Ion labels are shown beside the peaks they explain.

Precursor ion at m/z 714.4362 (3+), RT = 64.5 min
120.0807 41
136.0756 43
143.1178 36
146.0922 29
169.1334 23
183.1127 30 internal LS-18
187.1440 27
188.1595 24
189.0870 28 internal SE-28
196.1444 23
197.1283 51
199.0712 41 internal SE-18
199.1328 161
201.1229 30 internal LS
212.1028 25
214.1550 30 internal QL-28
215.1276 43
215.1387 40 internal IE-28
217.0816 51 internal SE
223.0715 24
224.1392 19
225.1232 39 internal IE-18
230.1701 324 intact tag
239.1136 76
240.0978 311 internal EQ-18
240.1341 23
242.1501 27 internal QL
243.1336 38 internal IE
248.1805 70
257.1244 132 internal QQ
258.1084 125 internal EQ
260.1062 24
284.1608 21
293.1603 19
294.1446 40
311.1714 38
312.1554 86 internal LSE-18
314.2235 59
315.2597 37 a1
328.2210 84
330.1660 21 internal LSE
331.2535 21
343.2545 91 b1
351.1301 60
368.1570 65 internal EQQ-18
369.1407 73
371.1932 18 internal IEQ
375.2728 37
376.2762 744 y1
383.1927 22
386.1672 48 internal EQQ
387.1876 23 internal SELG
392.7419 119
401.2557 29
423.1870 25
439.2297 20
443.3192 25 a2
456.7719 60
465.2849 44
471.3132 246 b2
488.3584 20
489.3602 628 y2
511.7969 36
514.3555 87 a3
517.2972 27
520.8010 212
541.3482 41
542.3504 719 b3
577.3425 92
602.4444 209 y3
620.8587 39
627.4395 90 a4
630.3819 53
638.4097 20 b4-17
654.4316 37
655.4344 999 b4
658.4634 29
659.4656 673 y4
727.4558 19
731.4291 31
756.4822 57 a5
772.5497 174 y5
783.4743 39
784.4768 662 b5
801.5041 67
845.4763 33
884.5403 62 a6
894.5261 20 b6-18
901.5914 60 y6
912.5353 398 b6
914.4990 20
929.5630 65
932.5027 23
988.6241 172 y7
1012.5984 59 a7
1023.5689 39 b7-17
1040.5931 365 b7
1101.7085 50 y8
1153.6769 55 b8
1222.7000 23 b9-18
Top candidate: [TMT6plex]-LQAIEQQLSELGLLK[TMT6plex] (confident, 99%)
Precursor mass error: -0.2 ppm
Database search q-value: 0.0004
Protein: Glutaminyl-peptide cyclotransferase (Qpct, D4AC85)
Position in protein: 272-286
Protein's organism: Rattus norvegicus
Measured neutral mass: 2140.287 Da

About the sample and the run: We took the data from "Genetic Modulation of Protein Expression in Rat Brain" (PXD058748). Species: Rattus norvegicus. The sample: material: whole brain. The protease here was trypsin. Acquisition details: instrument Orbitrap Fusion, fragmentation HCD.